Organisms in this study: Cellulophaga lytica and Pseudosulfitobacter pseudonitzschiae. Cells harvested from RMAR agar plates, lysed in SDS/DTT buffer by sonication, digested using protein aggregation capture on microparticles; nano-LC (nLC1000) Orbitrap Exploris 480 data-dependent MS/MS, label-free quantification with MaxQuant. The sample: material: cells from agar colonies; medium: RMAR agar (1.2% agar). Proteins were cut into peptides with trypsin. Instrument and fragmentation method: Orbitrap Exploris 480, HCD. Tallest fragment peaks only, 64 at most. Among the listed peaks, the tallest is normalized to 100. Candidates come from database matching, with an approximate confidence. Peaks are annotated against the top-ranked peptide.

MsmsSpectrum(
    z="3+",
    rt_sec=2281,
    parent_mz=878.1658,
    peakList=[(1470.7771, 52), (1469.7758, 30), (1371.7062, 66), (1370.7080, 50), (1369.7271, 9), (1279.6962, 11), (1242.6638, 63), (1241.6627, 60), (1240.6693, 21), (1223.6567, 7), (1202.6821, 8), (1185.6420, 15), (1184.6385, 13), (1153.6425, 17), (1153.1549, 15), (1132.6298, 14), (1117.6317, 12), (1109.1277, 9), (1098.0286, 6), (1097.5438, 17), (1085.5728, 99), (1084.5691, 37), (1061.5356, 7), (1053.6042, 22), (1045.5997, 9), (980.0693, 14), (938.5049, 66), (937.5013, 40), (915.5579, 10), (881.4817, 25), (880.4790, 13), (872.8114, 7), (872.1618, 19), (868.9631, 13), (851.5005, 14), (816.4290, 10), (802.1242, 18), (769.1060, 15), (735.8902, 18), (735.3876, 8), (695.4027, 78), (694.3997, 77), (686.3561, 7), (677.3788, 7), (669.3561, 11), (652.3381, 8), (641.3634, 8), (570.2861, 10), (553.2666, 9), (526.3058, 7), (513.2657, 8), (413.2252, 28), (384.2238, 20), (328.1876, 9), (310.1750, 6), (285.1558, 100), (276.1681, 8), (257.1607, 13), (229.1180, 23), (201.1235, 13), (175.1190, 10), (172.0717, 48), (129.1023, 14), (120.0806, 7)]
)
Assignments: {"immonium F": 120.0806, "y1": 175.1190, "a2": 201.1235, "b2": 229.1180, "y2-17": 257.1607, "b3-18": 310.1750, "b3": 328.1876, "y21^3": 769.1060, "y22^3": 802.1242, "y16^2": 851.5005, "parent-18^3": 872.1618, "y17^2": 915.5579, "y18^2": 980.0693, "y10": 1045.5997, "y19^2": 1053.6042, "y20-17^2": 1109.1277, "y20^2": 1117.6317, "y11": 1132.6298, "y21^2": 1153.1549, "y22^2": 1202.6821, "b11-17": 1223.6567, "y12": 1279.6962}
Top hit: EVVAQFEKPVLLFSGGKDSITLVR
Match confidence: 0.99
Elemental formula: C121H198N30O35 | Error: +4.5 ppm | Explained intensity: 19% | Bonds covered: 11 of 23 | Source protein: Sulfate adenylyltransferase subunit 2 (Celly_1970, F0RD91) | Protein positions: 35-58 | Taxon: Cellulophaga lytica | Observed mass: 2631.476 Da
Looks chimeric with: NGIVEGVFGWPAIHTR, 2+, precursor 876.96. Ions: b2 172.0717, y2 276.1681, b3 285.1558, b4 384.2238, y3 413.2252, b5 513.2657, y4 526.3058, b6 570.2861, b7 669.3561, y6 694.3997, b8 816.4290, y7 880.4790, y8 937.5013, y9 1084.5691